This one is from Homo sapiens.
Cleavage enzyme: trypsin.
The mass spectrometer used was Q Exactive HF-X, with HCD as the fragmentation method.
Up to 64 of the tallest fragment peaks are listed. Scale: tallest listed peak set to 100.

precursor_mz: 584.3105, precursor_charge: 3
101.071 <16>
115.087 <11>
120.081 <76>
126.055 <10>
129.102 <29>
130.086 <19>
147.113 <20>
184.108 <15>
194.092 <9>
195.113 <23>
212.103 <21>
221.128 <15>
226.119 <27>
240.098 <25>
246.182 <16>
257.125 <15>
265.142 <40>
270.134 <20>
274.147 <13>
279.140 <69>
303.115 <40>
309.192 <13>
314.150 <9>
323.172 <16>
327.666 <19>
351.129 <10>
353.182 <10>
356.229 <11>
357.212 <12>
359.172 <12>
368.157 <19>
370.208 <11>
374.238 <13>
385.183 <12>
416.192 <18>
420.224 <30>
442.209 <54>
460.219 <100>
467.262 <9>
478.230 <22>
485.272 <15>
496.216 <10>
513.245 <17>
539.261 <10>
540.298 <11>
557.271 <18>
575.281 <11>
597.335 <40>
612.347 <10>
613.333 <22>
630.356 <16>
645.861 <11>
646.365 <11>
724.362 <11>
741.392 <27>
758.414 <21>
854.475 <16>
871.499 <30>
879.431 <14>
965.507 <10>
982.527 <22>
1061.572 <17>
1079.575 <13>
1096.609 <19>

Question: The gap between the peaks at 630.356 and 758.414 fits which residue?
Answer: The gap amounts to 128.058; the matching residue is glutamine (Q) at residue mass 128.059.

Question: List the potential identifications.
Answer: (-17.03)-QTFTPPPQLQQQQVK (prob. 0.99)

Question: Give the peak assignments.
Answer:
Imm-F	120.081
y10²⁺	597.335
internal PPPQ	420.224
y7	871.499
y1-H2O	129.102
y6-NH3	741.392
y5-NH3	613.333
y8-NH3	982.527
y6	758.414
y1	147.113
y9	1096.609
y1-NH3	130.086
internal QQQQ	513.245
internal PPQ	323.172
Imm-Q	101.071
y2	246.182
y7-NH3	854.475
y5	630.356
y4-NH3	485.272
y3	374.238
y9-NH3	1079.575
internal QQQ	385.183
y3-NH3	357.212
y3-H2O	356.229
y11²⁺ 13C	646.365
y9-NH3²⁺	540.298
y11²⁺	645.861
internal QLQ	370.208
internal PQLQ	467.262

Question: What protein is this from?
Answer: Small proline-rich protein 3 (SPRR3, Q9UBC9), residues 8 to 22.

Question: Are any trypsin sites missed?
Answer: Zero.

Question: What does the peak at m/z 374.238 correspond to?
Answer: The ion observed at m/z 374.238 is y3. It represents the last 3 residues (QVK), charge 1+.

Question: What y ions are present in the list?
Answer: y1, y2, y3, y5, y6, y7, y9, y10 and y11.